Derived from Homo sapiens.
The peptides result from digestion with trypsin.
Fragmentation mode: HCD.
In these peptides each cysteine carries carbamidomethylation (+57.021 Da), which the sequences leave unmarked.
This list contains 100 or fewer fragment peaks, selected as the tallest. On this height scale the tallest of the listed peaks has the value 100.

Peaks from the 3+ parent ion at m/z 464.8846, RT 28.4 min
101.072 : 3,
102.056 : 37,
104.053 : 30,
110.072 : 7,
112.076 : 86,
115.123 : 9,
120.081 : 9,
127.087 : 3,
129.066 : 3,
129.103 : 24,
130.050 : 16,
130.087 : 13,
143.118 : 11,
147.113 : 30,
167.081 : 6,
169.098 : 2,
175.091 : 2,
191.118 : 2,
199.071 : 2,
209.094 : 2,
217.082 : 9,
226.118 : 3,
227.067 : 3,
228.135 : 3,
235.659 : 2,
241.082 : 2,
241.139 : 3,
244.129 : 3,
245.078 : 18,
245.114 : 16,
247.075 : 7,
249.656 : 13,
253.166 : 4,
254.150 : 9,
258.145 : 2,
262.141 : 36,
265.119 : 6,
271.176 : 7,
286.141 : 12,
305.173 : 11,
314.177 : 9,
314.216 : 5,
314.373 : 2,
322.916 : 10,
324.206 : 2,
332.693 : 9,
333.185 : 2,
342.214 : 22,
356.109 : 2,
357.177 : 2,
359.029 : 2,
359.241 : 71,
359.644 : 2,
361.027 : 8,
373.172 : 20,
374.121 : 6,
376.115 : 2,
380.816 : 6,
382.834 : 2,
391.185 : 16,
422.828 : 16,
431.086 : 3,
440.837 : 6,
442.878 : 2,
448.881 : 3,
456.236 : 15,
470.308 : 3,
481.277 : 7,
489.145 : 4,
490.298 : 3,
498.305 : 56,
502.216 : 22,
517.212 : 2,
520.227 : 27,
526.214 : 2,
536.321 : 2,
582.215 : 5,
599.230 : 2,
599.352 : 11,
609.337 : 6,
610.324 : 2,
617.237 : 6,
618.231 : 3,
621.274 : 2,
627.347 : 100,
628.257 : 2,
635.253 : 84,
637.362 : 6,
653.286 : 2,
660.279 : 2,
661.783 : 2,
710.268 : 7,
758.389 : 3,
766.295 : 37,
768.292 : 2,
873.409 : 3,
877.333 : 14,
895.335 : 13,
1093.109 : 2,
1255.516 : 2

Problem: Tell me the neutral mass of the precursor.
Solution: 1391.632 Da, found by subtracting 1.00728 from the m/z and multiplying the difference by 3.

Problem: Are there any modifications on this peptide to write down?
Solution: Yes - acetylation on the N-terminus.

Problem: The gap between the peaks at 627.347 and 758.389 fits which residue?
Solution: The residue mass of methionine (M) is 131.040, which matches the gap of 131.042.

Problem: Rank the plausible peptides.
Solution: (+42.01)-KQAKEMDEEDK (90%) / KQAK(+42.01)EMDEEDK (5%)

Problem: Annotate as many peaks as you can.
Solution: b5 627.35, y5 635.25, b4 498.31, y6 766.30, imm E 102.06, y2 262.14, imm M 104.05, y1 147.11, y4 520.23, y1-H2O 129.10, a3 342.21, y4-H2O 502.22, y3-H2O 373.17, DE internal 245.08, y3 391.19, y2-NH3 245.11, y7-H2O 877.33, y1-NH3 130.09, y7 895.34, b4++ 249.66, a1 143.12, a5 599.35, b5-H2O++ 305.17, b5++ 314.18, DE-CO internal 217.08, MD internal 247.08, b4-NH3 481.28, a2 271.18, b5-H2O 609.34, DEE internal 374.12, y5-H2O 617.24, DEED internal 489.15, y5-NH3 618.23, a4 470.31, b7 873.41, b6 758.39, imm Q 101.07, y2-H2O 244.13, DE-H2O internal 227.07, b5-NH3 610.32, DEE-H2O internal 356.11, KE internal 258.15, EMD internal 376.12

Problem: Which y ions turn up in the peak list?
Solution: y1, y2, y3, y4, y5, y6 and y7.

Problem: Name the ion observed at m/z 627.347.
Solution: That's b5 at m/z 627.347, in other words the first 5 residues (KQAKE), charge 1+.

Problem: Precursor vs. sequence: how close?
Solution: The deviation from the calculated m/z of 464.8819 is +5.8 ppm.

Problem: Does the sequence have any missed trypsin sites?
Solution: 2 missed, following K1 and K4.